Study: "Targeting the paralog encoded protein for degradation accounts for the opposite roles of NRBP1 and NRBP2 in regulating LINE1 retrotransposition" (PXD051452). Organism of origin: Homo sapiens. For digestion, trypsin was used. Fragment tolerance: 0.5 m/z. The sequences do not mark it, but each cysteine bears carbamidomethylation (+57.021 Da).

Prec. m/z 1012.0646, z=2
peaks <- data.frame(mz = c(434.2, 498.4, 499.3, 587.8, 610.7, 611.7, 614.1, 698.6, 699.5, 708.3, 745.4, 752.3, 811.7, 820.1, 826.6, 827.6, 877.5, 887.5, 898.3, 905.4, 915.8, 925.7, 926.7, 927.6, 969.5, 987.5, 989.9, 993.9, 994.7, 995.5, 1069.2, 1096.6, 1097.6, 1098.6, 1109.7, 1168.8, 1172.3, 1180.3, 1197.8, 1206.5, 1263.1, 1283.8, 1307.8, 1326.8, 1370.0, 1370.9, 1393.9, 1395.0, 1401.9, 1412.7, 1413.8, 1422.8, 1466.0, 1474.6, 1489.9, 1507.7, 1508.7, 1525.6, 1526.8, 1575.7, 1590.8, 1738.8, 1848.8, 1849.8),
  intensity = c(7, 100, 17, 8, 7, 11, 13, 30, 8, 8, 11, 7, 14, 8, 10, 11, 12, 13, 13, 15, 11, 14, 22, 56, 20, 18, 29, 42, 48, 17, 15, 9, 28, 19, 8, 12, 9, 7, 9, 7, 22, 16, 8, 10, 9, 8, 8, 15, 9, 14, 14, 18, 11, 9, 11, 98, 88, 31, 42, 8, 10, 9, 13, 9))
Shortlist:
* (ac)-LQDALASNAGLTQSIPILR | 85%
Molecular formula: C88H151N25O29 | Theoretical neutral mass: 2022.1110 Da | Precursor mass error: +1.8 ppm | Intensity explained: 54% | Bonds covered: 9 of 18 | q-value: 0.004 | Species: Homo sapiens | Residues whose order the peaks leave open: L1-A6, S7-N8, G10-L11, P16-L18
Interpreted peaks: 498.4: y4 | 611.7: y5 | 698.6: y6 | 826.6: y7 | 927.6: y8 | 1097.6: y10 | 1168.8: y11 | 1370.0: y13 | 926.7: b9 | 1096.6: b11 | 1197.8: b12 | 1412.7: b14 | 1525.6: b15 | 1848.8: b18 | 1422.8: y14-H2O | 925.7: y18-H2O^2 | 1307.8: b13-H2O | 1507.7: b15-H2O | 499.3: y4 13C | 699.5: y6 13C | 1098.6: y10 13C | 1370.9: y13 13C | 1413.8: b14 13C | 1508.7: b15-H2O 13C | 1849.8: b18 13C